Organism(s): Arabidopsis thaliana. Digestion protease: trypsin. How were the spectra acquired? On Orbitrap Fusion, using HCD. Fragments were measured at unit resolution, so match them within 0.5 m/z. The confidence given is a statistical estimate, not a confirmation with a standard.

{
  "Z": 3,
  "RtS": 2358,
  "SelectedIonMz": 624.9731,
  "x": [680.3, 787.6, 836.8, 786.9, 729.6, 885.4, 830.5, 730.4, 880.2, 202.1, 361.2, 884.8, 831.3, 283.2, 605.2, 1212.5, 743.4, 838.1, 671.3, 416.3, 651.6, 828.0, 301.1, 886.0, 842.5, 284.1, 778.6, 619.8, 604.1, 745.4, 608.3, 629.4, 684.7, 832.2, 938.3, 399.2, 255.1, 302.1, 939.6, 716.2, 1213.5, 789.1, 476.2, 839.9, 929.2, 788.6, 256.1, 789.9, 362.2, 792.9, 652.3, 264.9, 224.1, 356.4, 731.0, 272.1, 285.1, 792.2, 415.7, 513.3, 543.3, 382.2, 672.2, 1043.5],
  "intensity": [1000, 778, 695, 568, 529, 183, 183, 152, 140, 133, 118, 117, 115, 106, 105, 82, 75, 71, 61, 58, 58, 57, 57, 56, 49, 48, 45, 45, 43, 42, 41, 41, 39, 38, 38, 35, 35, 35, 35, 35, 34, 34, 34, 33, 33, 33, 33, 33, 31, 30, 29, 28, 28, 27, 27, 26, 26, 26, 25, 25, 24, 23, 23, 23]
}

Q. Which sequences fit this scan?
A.
1. NSVDVGSLRDPQEDSVR: 99%

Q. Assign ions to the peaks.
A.
ion	m/z
y3	361.2
y4	476.2
y5	605.2
y7	830.5
y7^2	415.7
y11^2	651.6
y12^2	680.3
y13^2	729.6
y14^2	786.9
y15^2	836.8
y16^2	880.2
b2	202.1
b3	301.1
b10	1043.5
b3-H2O	283.2
y3+i	362.2
y7+i	831.3

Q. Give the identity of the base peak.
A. Identity of m/z 680.3: y12^2 - the last 12 residues (GSLRDPQEDSVR), charge 2+.